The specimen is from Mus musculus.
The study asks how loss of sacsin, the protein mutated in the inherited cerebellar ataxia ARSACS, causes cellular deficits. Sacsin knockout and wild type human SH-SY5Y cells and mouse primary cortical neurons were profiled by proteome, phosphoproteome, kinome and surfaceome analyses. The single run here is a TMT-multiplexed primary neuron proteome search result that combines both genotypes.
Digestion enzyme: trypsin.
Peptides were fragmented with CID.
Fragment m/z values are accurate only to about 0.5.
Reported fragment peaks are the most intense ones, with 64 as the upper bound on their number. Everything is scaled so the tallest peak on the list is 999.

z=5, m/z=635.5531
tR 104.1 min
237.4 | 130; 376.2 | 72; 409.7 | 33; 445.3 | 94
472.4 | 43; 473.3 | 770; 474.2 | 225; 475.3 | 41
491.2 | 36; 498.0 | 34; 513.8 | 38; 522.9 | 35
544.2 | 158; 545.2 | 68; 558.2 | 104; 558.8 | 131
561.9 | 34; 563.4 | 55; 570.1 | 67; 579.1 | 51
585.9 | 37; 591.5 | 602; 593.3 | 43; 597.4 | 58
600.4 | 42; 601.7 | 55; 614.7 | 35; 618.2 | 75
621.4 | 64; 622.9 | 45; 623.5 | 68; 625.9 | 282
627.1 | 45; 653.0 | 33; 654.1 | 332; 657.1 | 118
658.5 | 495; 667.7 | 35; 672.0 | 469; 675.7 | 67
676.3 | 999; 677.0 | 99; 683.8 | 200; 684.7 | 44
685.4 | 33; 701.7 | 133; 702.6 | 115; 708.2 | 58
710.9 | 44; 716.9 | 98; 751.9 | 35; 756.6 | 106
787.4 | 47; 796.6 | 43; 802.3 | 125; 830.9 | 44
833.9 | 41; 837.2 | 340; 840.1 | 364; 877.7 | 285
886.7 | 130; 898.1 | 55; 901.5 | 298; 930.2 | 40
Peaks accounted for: 237.4 -> y2^2+, 376.2 -> y1, 473.3 -> y2, 474.2 -> y2 13C, 544.2 -> y3, 545.2 -> y3 13C, 593.3 -> b3, 701.7 -> y10^2+, 756.6 -> y18^3+, 787.4 -> b13^2+, 837.2 -> b14^2+, 886.7 -> b15^2+, 901.5 -> y14^2+
Potential peptides: {"(+229.16)-DTFAATASQLHSNVVNYVQQILAPK(+229.16)": 0.99}
Chemical formula: C137[13C]8H231N35[15N]2O42
Calculated mass: 3172.7286 Da
Precursor error: +0.1 ppm
Bonds covered: 9 of 24
Protein match: Aminopeptidase B (Rnpep, Q8VCT3)
Taxon: Mus musculus
Measured neutral mass: 3172.729 Da
Order taken from the database: D1-F3, A4-A7, S8-H11, S12-N13, N16-L22